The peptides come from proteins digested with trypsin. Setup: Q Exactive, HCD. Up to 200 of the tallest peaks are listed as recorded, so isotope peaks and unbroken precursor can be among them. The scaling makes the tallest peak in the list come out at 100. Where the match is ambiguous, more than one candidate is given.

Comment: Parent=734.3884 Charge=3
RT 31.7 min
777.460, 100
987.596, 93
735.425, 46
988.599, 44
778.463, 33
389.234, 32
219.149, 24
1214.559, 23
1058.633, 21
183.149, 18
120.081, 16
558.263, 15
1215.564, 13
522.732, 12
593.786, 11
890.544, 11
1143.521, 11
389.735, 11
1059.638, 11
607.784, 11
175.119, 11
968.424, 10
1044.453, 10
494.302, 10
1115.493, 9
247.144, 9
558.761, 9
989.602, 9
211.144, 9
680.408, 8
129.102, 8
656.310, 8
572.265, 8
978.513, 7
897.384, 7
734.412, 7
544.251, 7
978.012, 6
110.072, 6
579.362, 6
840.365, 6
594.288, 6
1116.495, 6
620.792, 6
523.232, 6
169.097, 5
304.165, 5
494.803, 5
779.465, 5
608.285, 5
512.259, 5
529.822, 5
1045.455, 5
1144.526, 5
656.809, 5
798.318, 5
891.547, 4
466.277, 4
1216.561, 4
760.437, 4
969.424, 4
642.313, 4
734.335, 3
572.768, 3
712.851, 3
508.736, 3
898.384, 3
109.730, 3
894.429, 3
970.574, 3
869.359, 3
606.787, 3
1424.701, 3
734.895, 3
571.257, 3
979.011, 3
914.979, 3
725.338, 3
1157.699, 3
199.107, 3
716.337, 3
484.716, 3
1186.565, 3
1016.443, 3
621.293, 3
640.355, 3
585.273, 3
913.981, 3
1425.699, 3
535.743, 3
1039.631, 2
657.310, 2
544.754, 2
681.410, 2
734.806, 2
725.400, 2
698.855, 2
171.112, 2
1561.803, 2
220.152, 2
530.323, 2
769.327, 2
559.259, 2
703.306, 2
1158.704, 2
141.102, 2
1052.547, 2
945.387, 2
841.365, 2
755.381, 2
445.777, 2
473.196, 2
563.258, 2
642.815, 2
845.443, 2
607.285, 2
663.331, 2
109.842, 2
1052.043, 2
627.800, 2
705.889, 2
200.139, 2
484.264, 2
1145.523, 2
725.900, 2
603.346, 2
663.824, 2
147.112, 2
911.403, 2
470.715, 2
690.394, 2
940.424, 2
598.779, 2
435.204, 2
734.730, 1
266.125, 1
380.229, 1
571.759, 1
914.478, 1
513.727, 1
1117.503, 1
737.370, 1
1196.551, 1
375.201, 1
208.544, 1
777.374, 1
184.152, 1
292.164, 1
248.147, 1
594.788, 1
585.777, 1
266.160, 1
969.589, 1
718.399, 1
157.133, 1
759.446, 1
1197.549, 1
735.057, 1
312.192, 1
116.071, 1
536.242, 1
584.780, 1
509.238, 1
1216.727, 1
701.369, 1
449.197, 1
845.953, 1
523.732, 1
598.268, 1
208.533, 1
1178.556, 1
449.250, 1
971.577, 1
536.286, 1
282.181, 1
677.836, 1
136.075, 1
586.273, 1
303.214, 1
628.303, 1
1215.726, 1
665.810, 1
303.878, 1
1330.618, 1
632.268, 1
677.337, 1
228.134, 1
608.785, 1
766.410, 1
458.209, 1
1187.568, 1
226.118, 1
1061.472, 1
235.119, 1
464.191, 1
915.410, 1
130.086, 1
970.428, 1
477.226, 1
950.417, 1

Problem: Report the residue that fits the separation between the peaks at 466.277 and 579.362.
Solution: The interval measures 113.085 and matches leucine or isoleucine (L/I), residue mass 113.084.

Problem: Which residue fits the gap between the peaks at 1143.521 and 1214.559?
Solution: The gap comes to 71.038. The residue that fits is alanine (A), residue mass 71.037.

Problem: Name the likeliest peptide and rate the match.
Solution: VFGAHKDC(+57.02)EVAPLPTIYKR [0.99]

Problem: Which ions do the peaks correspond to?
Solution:
777.46	y6+
987.60	y8+
988.60	y8+ isotope
778.46	y6+ isotope
389.23	y6++
219.15	a2+
1214.56	b11+
1058.63	y9+
183.15	internal-PL-CO
120.08	immonium F
1215.56	b11+ isotope
522.73	b9++
890.54	y7+
1143.52	b10+
389.74	y6++ isotope
1059.64	y9+ isotope
607.78	b11++
175.12	y1+
1044.45	b9+
494.30	y8++
247.14	b2+
989.60	y8+ 2nd isotope
211.14	internal-PL
680.41	y5+
656.31	b12++
572.27	b10++
978.51	y17++ isotope
978.01	y17++
110.07	immonium H
579.36	y4+
523.23	b9++ isotope
169.10	internal-AP
304.17	b3+
494.80	y8++ isotope
779.47	y6+ 2nd isotope
608.29	b11++ isotope
512.26	b5+
529.82	y9++
1045.46	b9+ isotope
1144.53	b10+ isotope
656.81	b12++ isotope
891.55	y7+ isotope
466.28	y3+
1216.56	b11+ 2nd isotope
760.44	y6-NH3+
572.77	b10++ isotope
712.85	b13++
970.57	y8-NH3+
1424.70	b13+
979.01	y17++ 2nd isotope
1157.70	y10+
199.11	internal-PT
1186.57	a11+
640.36	b6+
913.98	y15++
1425.70	b13+ isotope
657.31	b12++ 2nd isotope
681.41	y5+ isotope
171.11	internal-VA
1561.80	y13+
220.15	a2+ isotope
530.32	y9++ isotope
1158.70	y10+ isotope
141.10	internal-AP-CO
755.38	b7+
445.78	y7++
563.26	b10-H2O++
484.26	a5+
1145.52	b10+ 2nd isotope
603.35	internal-PTIYK
598.78	b11-H2O++
266.13	internal-GAH
380.23	y6-H2O++
914.48	y15++ isotope
513.73	b9-H2O++
737.37	b7-H2O+
1196.55	b11-H2O+
375.20	b4+
184.15	internal-PL-CO isotope
292.16	internal-YK
248.15	b2+ isotope
266.16	internal-HK
969.59	y8-H2O+
759.45	y6-H2O+
1197.55	b11-H2O+ isotope
312.19	internal-LPT
701.37	y18+++
523.73	b9++ 2nd isotope
449.25	y3-NH3+
971.58	y8-NH3+ isotope
282.18	internal-APL
136.08	immonium Y
303.21	y2+
608.79	b11++ 2nd isotope
458.21	b8++
1187.57	a11+ isotope
915.41	b8+